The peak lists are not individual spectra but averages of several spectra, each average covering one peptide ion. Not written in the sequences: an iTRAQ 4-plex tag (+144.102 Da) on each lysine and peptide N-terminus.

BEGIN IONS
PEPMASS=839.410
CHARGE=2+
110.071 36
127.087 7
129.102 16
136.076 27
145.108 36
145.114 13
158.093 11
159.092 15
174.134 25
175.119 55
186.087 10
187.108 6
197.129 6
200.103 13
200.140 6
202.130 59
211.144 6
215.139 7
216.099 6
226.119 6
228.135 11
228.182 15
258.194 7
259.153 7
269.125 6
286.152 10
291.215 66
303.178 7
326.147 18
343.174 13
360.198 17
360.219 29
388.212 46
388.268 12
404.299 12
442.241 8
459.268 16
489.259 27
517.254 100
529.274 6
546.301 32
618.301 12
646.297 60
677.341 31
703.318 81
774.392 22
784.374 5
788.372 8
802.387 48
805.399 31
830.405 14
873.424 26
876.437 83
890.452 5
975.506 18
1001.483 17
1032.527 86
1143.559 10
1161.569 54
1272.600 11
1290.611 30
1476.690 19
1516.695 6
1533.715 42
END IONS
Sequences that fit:
1) GWEEGVAQMSVGQR: confident
Molecular formula: C68[13C]3H112N21[15N]O23S
Calculated mass: 1676.8062 Da
Order not shown by the fragments: none
Fragment ions: 145.11: cleaved tag, 158.09: y1-NH3, 159.09: imm(W), 174.13: a1, 175.12: y1, 186.09: int(GQ), 187.11: int(SV), 200.10: int(AQ), 202.13: b1, 228.14: int(GVA), 286.15: y2-NH3, 303.18: y2, 343.17: y3-NH3, 360.20: y3, 360.22: a2, 388.21: b2, 442.24: y4-NH3, 459.27: y4, 489.26: a3, 517.25: b3, 529.27: y5-NH3, 546.30: y5, 618.30: a4, 646.30: b4, 677.34: y6, 703.32: b5, 774.39: a6, 784.37: b6-H2O, 788.37: y7-NH3, 802.39: b6, 805.40: y7, 830.41: prec-H2O 2+, 873.42: b7, 876.44: y8, 975.51: y9, 1001.48: b8, 1032.53: y10, 1143.56: y11-H2O, 1161.57: y11, 1272.60: y12-H2O, 1290.61: y12, 1476.69: y13

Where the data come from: Sample origin: Plasmodium falciparum. The peptide ions were fragmented by HCD.